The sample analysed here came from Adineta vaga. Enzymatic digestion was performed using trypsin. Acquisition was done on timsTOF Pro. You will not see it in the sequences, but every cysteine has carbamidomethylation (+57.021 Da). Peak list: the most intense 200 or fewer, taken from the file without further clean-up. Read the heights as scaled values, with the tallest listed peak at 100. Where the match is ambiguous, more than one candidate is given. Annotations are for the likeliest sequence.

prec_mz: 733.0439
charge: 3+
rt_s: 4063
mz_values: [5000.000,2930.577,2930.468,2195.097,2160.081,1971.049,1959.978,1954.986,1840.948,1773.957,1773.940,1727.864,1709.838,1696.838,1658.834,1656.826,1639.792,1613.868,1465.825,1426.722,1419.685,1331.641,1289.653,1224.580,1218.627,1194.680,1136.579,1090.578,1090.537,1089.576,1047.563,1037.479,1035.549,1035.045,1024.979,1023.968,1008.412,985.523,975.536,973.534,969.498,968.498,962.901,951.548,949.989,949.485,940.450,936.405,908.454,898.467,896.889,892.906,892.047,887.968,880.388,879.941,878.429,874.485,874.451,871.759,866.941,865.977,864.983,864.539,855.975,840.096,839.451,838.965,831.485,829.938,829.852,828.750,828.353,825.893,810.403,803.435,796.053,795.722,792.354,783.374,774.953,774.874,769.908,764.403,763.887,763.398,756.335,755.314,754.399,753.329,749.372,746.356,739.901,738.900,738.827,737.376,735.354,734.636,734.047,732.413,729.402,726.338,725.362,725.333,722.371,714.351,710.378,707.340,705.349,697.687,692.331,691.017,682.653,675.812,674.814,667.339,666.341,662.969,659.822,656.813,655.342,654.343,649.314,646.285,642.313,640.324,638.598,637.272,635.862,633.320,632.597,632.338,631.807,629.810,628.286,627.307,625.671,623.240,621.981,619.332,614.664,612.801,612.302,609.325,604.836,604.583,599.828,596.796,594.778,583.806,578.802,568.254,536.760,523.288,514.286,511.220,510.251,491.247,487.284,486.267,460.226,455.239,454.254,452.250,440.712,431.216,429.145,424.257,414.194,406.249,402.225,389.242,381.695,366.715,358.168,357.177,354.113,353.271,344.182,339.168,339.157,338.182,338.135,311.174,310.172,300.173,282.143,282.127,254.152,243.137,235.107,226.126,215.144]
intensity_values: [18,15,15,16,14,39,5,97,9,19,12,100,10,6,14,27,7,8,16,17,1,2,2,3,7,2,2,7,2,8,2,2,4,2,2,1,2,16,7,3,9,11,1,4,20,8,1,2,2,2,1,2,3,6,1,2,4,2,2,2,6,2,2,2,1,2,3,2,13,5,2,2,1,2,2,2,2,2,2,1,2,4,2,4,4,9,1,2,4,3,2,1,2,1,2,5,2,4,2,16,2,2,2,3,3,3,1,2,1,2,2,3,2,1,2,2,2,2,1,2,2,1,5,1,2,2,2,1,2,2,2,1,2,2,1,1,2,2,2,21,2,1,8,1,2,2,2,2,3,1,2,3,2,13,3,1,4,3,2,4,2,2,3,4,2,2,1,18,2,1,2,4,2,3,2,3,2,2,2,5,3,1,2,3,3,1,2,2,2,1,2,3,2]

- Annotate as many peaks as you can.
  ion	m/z
y3 +LEK	389.242
y5 +TE	619.332
y5 2+	310.172
y6 2+ +I	366.715
y7 +V	831.485
y9 +GS	975.536
y10 +N	1089.576
y11 +E	1218.627
y12 +A	1289.653
y13 +H	1426.722
y14 2+ +V	763.398
y15 +M	1656.826
y16 +A	1727.864
y17 +I	1840.948
y18 2+ +G	949.485
y19 +G	1954.986
b2 +EL	243.137
b4 +GG	357.177
b9	908.454
y13-NH3 2+	705.349
y14-H2O 2+	754.399
y15-NH3	1639.792
y16-H2O	1709.838
b3-H2O	282.143
b4-H2O	339.168
b5-H2O	452.250
b6-H2O	523.288
b11-H2O	1090.537
b13-NH3 2+	631.807
b14-H2O 2+	674.814
int(ITE)	344.182
y10 M+1	1090.578

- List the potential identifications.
  ELGGIAMVHAENGSVITELEK
Probability: 99%
Lower-ranked matches: none

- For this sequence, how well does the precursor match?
  Expected m/z 733.0438; deviation +0.1 ppm.

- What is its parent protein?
  dihydropyrimidinase (EDS130_LOCUS8408, A0A814XUX6, Adineta ricciae), residues 266 to 286; it is shared, with other genes numbering 1.

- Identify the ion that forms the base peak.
  The peak at m/z 1727.864 comes from y16, that is, the last 16 residues (AMVHAENGSVITELEK), charge 1+.